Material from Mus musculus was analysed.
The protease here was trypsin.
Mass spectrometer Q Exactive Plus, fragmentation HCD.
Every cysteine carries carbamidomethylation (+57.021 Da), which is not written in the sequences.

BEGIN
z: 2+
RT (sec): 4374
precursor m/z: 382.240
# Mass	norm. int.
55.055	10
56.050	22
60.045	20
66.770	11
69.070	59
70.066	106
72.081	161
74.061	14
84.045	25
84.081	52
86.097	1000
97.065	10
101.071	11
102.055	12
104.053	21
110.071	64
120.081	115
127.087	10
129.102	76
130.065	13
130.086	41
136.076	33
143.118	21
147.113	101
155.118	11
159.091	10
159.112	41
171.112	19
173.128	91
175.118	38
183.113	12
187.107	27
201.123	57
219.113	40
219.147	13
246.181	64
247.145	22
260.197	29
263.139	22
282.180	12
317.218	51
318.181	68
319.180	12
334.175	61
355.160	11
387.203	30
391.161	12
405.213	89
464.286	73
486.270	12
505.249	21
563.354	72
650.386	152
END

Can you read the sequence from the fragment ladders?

Charge 2+ and m/z 382.240 put the neutral mass of the precursor at 762.465 Da.

The y ladder begins at 19.018 (water plus a proton) and is read from the C-terminus:
y1 147.113: +128.095 = K
y2 246.181: +99.068 = V
y3 317.218: +71.037 = A
y4 464.286: +147.068 = F
y5 563.354: +99.068 = V
y6 650.386: +87.032 = S
Subtracting the last y ion from MH+: 113.09 = L/I

The spectrum matches ISVFAVK, whose calculated mass is 762.464 Da. The mass differences alone cannot distinguish L from I.

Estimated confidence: 99%
Fragment assignments: 147.113 -> y1+, 246.181 -> y2+, 317.218 -> y3+, 464.286 -> y4+, 563.354 -> y5+, 282.180 -> y5++, 650.386 -> y6+, 201.123 -> b2+, 129.102 -> y1-H2O+, 130.086 -> y1-NH3+, 183.113 -> b2-H2O+, 173.128 -> a2+, 143.118 -> internal-AV-CO, 159.112 -> internal-SV-CO, 171.112 -> internal-AV, 187.107 -> internal-SV, 219.113 -> internal-FA, 219.147 -> internal-VF-CO, 247.145 -> internal-VF, 318.181 -> internal-VFA, 334.175 -> internal-SVF, 405.213 -> internal-SVFA, 60.045 -> imm S, 72.081 -> imm V, 84.081 -> imm K-NH3, 86.097 -> imm L/I, 120.081 -> imm F